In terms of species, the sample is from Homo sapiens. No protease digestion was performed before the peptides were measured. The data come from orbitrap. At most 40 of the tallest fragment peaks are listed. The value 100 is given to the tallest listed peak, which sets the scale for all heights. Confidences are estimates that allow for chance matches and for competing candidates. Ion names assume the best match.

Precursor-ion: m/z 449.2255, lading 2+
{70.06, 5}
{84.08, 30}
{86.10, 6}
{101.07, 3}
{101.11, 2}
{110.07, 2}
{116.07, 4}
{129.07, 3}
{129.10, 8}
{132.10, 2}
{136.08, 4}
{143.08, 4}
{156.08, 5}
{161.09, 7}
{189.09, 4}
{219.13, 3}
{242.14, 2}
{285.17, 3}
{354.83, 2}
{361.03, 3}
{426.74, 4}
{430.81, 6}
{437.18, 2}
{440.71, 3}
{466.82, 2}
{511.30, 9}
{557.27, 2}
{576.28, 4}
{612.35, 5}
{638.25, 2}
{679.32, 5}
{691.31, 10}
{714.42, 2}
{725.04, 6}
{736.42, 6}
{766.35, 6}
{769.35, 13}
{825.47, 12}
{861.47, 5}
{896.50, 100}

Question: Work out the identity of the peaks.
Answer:
* 132.10 = y1
* 219.13 = y2
* 557.27 = y6
* 769.35 = y8
* 679.32 = b7
* 766.35 = b8
* 101.11 = a1
* 440.71 = precursor-17^2+
* 70.06 = imm P
* 84.08 = imm K-17
* 86.10 = imm L/I
* 110.07 = imm H

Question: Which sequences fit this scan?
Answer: KPDSHGGSL - almost certain, 99%

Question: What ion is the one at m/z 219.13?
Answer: The ion y2 accounts for m/z 219.13: the last 2 residues (SL), charge 1+.

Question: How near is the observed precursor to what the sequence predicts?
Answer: The calculated m/z is 449.2249, so the error is +1.4 ppm.